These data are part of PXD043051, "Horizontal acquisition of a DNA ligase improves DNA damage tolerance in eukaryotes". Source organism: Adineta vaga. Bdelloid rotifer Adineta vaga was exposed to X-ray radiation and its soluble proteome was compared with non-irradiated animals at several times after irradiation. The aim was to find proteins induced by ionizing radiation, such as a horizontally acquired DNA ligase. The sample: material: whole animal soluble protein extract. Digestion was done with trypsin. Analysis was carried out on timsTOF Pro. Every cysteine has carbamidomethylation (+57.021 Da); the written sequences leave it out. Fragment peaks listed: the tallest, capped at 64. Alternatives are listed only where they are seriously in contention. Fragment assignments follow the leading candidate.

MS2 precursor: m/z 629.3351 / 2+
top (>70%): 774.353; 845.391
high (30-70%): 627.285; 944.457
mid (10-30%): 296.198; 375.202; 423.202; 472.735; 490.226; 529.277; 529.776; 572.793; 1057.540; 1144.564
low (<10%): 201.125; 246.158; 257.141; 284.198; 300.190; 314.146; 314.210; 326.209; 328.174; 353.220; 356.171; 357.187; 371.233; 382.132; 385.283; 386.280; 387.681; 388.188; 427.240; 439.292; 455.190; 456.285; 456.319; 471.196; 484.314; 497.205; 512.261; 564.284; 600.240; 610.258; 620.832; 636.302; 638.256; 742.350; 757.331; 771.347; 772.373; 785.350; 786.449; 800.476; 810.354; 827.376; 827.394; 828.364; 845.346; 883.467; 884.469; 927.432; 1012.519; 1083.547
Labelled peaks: 201.125 = b2, 246.158 = y2, 284.198 = internal LVA, 296.198 = b3-18, 300.190 = internal SLV, 314.146 = y5^2, 314.210 = b3, 356.171 = internal AFH, 357.187 = y3-18, 371.233 = internal SLVA, 375.202 = y3, 387.681 = y6^2, 423.202 = y7^2, 456.319 = a5, 471.196 = internal AFHD, 472.735 = y8^2, 484.314 = b5, 490.226 = y4, 529.277 = y9^2, 529.776 = y9^2+i, 564.284 = y10-17^2, 572.793 = y10^2, 610.258 = y5-17, 627.285 = y5, 757.331 = y6-17, 774.353 = y6, 827.376 = y7-18, 828.364 = y7-17, 845.391 = y7, 883.467 = b8, 927.432 = y8-17, 944.457 = y8, 1012.519 = b9, 1057.540 = y9, 1083.547 = b10, 1144.564 = y10
Proposed peptides:
1) LSLVAFHDEAR [high]
Molecular formula: C56H88N16O17 | Calculated monoisotopic mass: 1256.6513 Da | Mass error: +3.4 ppm | Explained intensity: 88% | Backbone bonds with an ion: 10 of 10 | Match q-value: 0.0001